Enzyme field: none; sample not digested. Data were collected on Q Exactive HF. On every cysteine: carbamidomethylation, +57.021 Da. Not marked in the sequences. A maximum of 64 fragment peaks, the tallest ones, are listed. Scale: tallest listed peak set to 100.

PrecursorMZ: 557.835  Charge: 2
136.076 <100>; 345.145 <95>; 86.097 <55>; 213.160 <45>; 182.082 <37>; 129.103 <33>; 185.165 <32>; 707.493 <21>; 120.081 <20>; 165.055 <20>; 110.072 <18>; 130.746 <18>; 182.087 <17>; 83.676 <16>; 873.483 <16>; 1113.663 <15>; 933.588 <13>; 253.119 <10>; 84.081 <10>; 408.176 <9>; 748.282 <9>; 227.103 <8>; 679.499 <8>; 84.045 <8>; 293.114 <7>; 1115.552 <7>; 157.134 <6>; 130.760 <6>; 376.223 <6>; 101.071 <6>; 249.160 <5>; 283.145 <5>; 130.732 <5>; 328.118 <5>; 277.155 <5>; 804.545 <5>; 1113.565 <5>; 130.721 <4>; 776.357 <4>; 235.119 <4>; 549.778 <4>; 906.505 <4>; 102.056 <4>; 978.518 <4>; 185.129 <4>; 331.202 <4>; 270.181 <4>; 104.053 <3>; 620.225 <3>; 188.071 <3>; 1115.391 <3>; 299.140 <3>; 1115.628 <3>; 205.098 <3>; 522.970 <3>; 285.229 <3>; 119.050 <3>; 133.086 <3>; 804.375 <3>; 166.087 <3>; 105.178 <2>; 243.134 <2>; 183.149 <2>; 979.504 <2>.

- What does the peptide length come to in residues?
  Its length is 9 residues.

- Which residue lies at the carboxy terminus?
  Tyrosine, symbol Y.

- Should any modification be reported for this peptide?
  No, none.

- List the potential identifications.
  IKIRPVPEY (0.95)

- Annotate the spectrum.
  136.076,imm Y
86.097,imm L/I
182.082,y1
707.493,b6
873.483,y7
933.588,b8
84.081,imm K-NH3
408.176,y3
679.499,a6
84.045,imm E-H2O
293.114,y2-H2O
804.545,b7
102.056,imm E

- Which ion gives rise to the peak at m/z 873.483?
  Peak m/z 873.483 -> y7: the last 7 residues (IRPVPEY), charge 1+.